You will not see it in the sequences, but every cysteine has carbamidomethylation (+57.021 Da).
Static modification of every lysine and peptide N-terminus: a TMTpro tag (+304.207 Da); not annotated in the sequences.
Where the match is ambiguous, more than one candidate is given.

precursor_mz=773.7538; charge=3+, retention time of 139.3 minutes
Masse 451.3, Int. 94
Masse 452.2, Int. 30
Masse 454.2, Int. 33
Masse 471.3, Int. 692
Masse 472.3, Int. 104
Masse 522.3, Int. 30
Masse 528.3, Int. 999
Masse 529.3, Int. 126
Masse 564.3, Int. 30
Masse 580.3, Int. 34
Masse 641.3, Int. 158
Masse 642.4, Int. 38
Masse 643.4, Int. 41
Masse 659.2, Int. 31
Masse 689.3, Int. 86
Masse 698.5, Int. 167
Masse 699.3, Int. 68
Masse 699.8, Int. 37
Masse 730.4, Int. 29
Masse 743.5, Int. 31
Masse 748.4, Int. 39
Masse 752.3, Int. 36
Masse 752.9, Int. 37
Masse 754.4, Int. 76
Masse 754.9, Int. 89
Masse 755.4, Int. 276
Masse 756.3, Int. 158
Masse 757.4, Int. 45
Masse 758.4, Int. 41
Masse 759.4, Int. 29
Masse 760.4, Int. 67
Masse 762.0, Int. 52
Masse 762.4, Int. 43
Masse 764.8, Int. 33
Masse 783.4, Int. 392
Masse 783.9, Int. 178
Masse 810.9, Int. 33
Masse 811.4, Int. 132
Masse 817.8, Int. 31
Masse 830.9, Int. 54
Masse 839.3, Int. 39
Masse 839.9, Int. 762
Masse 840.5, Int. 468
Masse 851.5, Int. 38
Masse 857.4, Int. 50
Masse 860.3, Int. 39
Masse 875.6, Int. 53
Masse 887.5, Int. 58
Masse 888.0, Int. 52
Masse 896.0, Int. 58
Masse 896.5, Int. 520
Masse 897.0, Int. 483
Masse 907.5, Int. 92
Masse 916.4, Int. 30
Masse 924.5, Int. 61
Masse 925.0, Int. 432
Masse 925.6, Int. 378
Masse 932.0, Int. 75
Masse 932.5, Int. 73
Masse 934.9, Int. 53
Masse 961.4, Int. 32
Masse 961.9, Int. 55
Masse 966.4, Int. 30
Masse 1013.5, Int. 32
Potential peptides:
  DVAVAFTEEELGLLGPAQR [0.99]
Elemental formula: C97[13C]7H168N24[15N]2O33 | Bond coverage: 8 of 18 | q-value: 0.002 | Observed mass: 2318.240 Da | Order taken from the database: D1-A5, T7-E10, P16-R19
Ion assignments: 471.3 [y4+], 528.3 [y5+], 641.3 [y6+], 754.4 [y7+], 811.4 [y8+], 924.5 [y9+], 760.4 [b5+], 907.5 [b6+], 698.5 [b10++], 754.9 [b11++], 783.4 [b12++], 839.9 [b13++], 896.5 [b14++], 925.0 [b15++], 689.3 [b4+ or b10-H2O++], 472.3 [y4+ 13C], 529.3 [y5+ 13C], 642.4 [y6+ 13C]

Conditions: The sample is from Homo sapiens. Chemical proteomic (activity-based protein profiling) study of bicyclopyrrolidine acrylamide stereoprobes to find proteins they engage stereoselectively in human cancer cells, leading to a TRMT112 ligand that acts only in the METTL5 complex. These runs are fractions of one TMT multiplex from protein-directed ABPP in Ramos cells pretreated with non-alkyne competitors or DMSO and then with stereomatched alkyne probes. Recorded for this sample: strain: Ramos; material: cells; extract: streptavidin enrichment of probe-labelled proteins (protein-directed ABPP); method: TMT multiplex, MS3, Orbitrap; multiplexed conditions: DMSO or competitors FWG-1A, FWG-1B, FWG-2A, FWG-2B (50 µM, 3 h) followed by alkyne probes FWG-3A, FWG-3B, FWG-4A, FWG-4B (10 µM, 1 h); fraction: 06. Enzyme used for proteolysis: trypsin. Fragmentation was done with CID. Fragments were measured at unit resolution, so match them within 0.5 m/z.